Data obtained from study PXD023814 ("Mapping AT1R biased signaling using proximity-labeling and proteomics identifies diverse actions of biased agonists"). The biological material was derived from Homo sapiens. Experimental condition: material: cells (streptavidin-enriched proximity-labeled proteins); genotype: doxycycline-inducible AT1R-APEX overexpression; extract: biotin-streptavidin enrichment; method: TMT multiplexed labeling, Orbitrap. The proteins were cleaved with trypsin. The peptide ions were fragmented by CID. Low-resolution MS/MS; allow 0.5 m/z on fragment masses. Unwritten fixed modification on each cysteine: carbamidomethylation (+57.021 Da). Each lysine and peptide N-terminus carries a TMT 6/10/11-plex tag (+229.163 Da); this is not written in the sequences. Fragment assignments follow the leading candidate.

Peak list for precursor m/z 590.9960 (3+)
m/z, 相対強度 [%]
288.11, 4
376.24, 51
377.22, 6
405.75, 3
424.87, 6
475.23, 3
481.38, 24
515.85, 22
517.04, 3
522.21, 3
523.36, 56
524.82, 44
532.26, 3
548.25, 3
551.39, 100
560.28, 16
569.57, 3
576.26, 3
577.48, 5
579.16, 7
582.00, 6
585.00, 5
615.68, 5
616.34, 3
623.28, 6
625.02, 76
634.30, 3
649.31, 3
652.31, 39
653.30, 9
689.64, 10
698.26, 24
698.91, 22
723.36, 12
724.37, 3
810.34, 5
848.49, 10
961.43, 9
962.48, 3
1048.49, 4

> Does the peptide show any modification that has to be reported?
No, none.

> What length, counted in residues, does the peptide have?
Residue count: 11.

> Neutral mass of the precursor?
It is 1769.966 Da, since (m/z − 1.00728) × 3 gives that value.

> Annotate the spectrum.
ion	m/z
y1 +K	376.24
y2 +F	523.36
y3 +E	652.31
y4 +A	723.36
y5 +S	810.34
y5++	405.75
b2 +EY	522.21
b3 +T	623.28
b5 +PQ	848.49
b5++	424.87
b6 +L	961.43
b6++	481.38
b7 +S	1048.49
b7++	524.82
b8++ +A	560.28
b9++ +E	625.02
b10++ +F	698.26
y3-H2O	634.30
b7-H2O++	515.85
b8-H2O++	551.39
b10-H2O++	689.64
y1 13C	377.22
y3 13C	653.30
y4 13C	724.37
b6 13C	962.48

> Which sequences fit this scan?
EYTPQLSAEFK
Confidence: very strong

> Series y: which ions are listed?
y1, y2, y3, y4 and y5.

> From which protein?
Ubiquitin carboxyl-terminal hydrolase 43 (USP43, Q70EL4), residues 158 to 168.